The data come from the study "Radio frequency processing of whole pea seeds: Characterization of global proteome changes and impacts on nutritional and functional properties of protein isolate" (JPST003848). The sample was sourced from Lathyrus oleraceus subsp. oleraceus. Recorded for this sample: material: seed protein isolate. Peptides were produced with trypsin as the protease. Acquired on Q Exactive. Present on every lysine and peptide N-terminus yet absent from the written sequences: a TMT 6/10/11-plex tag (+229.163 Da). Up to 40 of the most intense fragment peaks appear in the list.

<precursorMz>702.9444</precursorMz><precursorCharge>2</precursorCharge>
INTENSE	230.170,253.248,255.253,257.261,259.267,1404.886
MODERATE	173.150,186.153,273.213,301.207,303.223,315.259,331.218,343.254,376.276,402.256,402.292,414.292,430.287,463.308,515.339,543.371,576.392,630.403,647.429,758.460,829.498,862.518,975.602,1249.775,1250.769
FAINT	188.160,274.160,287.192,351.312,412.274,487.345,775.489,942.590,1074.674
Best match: TVISQALSK (prob. 99%)
Molecular formula: C57[13C]8H115N13[15N]2O18
Calculated monoisotopic mass: 1403.8754 Da
Error: -0.8 ppm
Intensity explained: 43%
Cleavages seen: 8 of 8
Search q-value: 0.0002
Observed mass: 1403.874 Da
Residues whose order the peaks leave open: none
Assigned peaks:
m/z 230.170: cleaved tag
m/z 303.223: a(1)
m/z 331.218: b(1)
m/z 376.276: y(1)
m/z 402.292: a(2)
m/z 412.274: b(2)-H2O
m/z 430.287: b(2)
m/z 463.308: y(2)
m/z 543.371: b(3)
m/z 576.392: y(3)
m/z 630.403: b(4)
m/z 647.429: y(4)
m/z 758.460: b(5)
m/z 775.489: y(5)
m/z 829.498: b(6)
m/z 862.518: y(6)
m/z 942.590: b(7)
m/z 975.602: y(7)
m/z 1074.674: y(8)
m/z 1404.886: precursor